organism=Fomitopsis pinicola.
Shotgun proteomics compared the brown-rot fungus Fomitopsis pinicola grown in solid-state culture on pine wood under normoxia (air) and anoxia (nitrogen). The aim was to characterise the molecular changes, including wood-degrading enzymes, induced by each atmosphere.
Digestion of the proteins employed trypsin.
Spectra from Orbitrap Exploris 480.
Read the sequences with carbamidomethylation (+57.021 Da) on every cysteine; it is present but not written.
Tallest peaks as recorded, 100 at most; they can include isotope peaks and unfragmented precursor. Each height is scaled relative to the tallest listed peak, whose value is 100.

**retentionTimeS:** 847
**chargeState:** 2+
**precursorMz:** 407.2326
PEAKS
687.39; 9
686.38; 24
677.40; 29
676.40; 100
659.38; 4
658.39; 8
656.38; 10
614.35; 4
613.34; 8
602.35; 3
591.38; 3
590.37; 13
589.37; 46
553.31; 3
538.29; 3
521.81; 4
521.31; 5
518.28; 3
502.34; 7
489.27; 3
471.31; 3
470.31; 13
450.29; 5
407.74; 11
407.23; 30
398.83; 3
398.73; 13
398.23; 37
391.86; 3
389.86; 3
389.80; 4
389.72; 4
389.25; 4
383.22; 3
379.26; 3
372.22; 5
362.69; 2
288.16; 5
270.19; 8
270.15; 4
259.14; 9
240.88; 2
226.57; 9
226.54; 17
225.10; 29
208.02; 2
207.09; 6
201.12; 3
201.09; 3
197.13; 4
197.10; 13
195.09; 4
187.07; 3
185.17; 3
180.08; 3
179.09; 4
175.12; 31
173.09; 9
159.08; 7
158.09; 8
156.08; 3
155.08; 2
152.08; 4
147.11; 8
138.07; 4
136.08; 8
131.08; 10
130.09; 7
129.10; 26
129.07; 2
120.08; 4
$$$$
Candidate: HSSLLTR 99%
Calculated monoisotopic mass: 812.4505 Da; Precursor error: +0.2 ppm; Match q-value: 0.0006
Identified fragments:
* 158.09 = y1-NH3
* 175.12 = y1
* 197.10 = a2
* 201.12 = internal-SL
* 207.09 = b2-H2O
* 225.10 = b2
* 259.14 = y2-NH3
* 270.15 = internal-SSL-H2O
* 288.16 = internal-SSL
* 372.22 = y3-NH3
* 389.25 = y3
* 398.23 = parent-H2O++
* 398.73 = parent-H2O++ M+1
* 407.23 = parent++
* 407.74 = parent++ M+1
* 502.34 = y4
* 538.29 = b5
* 589.37 = y5
* 590.37 = y5 M+1
* 658.39 = y6-H2O
* 676.40 = y6
* 677.40 = y6 M+1